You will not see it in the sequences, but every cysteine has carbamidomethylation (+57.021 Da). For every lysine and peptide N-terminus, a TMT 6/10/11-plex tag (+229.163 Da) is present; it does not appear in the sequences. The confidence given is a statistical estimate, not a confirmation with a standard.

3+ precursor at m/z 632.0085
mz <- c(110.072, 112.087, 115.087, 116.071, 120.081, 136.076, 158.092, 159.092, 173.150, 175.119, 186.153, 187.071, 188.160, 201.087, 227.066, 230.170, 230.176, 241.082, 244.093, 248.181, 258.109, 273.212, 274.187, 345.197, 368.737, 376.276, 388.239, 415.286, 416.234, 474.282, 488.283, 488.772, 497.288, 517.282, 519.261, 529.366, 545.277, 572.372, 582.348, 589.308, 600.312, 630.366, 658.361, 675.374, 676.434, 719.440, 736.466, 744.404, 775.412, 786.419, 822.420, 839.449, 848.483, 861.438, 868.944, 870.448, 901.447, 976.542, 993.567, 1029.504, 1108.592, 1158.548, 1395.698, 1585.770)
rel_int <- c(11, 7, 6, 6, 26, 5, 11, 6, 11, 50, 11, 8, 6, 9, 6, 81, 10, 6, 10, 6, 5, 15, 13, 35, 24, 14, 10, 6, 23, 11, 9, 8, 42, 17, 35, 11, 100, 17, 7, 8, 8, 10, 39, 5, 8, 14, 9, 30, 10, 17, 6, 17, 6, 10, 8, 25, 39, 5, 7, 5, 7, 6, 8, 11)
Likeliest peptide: DAELQDQEFGKR 99%
Mods: only the fixed ones | Chemical formula: C76[13C]8H134N20[15N]2O27 | Calculated mass: 1892.9998 Da | Matched intensity: 66% | Bond coverage: 9 of 11 | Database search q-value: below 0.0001 | Protein match: 182 kDa tankyrase-1-binding protein (TNKS1BP1, Q9C0C2) | Residues: 859-870 | Measured neutral mass: 1893.004 Da
Labelled peaks: R-NH3 immonium (112.087), F immonium (120.081), y1-NH3 (158.092), y1 (175.119), int(AE) (201.087), whole tag (230.170), int(QD) (244.093), int(QE) (258.109), b1 (345.197), y4 2+ (368.737), a2 (388.239), int(GK) (415.286), b2 (416.234), y6-H2O 2+ (488.283), y6-NH3 2+ (488.772), y6 2+ (497.288), a3 (517.282), b3 (545.277), y3-NH3 (572.372), a4 (630.366), b4 (658.361), y9 2+ (675.374), y4-NH3 (719.440), y4 (736.466), y11 2+ (775.412), b5 (786.419), y5-NH3 (848.483), b6 (901.447), y6-NH3 (976.542), y6 (993.567), b7 (1029.504), y7 (1108.592), b8 (1158.548)

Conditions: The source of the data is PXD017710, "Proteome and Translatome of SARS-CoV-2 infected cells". Organism of origin: Homo sapiens. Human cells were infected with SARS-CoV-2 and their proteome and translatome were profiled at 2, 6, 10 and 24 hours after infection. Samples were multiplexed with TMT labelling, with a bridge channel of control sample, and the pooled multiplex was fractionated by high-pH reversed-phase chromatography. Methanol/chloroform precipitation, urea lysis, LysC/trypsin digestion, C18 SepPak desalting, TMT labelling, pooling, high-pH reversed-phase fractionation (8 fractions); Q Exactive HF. Sample conditions: run type: fraction series; material: cells; fraction: 2. The digesting enzyme was trypsin. Spectra were recorded on Q Exactive HF using HCD fragmentation.